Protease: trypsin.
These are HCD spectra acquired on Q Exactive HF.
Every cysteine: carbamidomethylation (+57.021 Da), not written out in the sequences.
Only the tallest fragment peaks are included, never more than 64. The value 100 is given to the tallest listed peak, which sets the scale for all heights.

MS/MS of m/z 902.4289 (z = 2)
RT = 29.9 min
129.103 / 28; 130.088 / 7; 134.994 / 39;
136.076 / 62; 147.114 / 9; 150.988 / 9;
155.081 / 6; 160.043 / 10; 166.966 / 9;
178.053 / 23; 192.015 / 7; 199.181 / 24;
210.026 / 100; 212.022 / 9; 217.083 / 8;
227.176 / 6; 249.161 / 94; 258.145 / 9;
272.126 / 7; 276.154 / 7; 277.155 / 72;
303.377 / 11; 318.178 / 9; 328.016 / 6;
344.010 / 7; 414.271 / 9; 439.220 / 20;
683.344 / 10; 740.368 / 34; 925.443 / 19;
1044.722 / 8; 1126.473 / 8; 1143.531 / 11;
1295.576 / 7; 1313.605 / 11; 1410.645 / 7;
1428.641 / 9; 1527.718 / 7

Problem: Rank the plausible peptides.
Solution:
1) YLVDGLW[Dioxidation]GQGPFYEK (confidence 90%)

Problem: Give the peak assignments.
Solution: 129.103 y(1)-H2O; 130.088 y(1)-NH3; 136.076 immonium Y; 147.114 y(1); 155.081 int GP; 249.161 a(2); 258.145 y(2)-H2O; 272.126 int VDG; 276.154 y(2); 277.155 b(2); 439.220 y(3); 683.344 y(5); 740.368 y(6); 925.443 y(8); 1126.473 y(9)-NH3; 1143.531 y(9); 1313.605 y(11); 1410.645 y(12)-H2O; 1428.641 y(12); 1527.718 y(13)

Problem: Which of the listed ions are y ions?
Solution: y1, y2, y3, y5, y6, y8, y9, y11, y12 and y13.

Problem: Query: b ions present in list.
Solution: b2.